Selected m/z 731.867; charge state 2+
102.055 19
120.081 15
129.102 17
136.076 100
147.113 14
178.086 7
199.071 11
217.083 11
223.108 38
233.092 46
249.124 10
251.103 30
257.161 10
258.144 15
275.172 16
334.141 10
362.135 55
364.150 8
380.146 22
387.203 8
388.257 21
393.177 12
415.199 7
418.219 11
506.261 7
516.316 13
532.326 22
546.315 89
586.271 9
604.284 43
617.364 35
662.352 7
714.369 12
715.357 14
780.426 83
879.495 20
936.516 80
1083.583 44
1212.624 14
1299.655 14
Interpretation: YSEFGVYTQIQK
Confidence: 0.99
Theoretical neutral mass: 1461.7140 Da | Intensity explained: 77% | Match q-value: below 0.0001 | Taxon: Cellulophaga lytica | Measured neutral mass: 1461.719 Da | Order taken from the database: none
Marked peaks:
102.055 19 [imm(E)]
120.081 15 [imm(F)]
129.102 17 [y1-H2O]
136.076 100 [imm(Y)]
147.113 14 [y1]
178.086 7 [?]
199.071 11 [SE-H2O internal]
217.083 11 [SE internal]
223.108 38 [a2]
233.092 46 [b2-H2O]
249.124 10 [?]
251.103 30 [b2]
257.161 10 [y2-H2O]
258.144 15 [y2-NH3]
275.172 16 [y2]
334.141 10 [EFG internal]
362.135 55 [b3-H2O]
364.150 8 [SEF internal]
380.146 22 [b3]
387.203 8 [?]
388.257 21 [y3]
393.177 12 [YTQ internal]
415.199 7 [?]
418.219 11 [?]
506.261 7 [YTQI internal]
516.316 13 [y4]
532.326 22 [?]
546.315 89 [?]
586.271 9 [?]
604.284 43 [?]
617.364 35 [y5]
662.352 7 [?]
714.369 12 [?]
715.357 14 [?]
780.426 83 [y6]
879.495 20 [y7]
936.516 80 [y8]
1083.583 44 [y9]
1212.624 14 [y10]
1299.655 14 [y11]

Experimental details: Species in the dataset: Cellulophaga lytica and Pseudosulfitobacter pseudonitzschiae. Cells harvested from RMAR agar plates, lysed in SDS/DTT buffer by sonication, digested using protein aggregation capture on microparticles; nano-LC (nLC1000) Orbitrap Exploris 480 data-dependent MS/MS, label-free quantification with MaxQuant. Sample conditions: material: cells from agar colonies; medium: RMAR agar (1.2% agar). Proteins were proteolysed with trypsin. Run on Orbitrap Exploris 480, fragmented with HCD.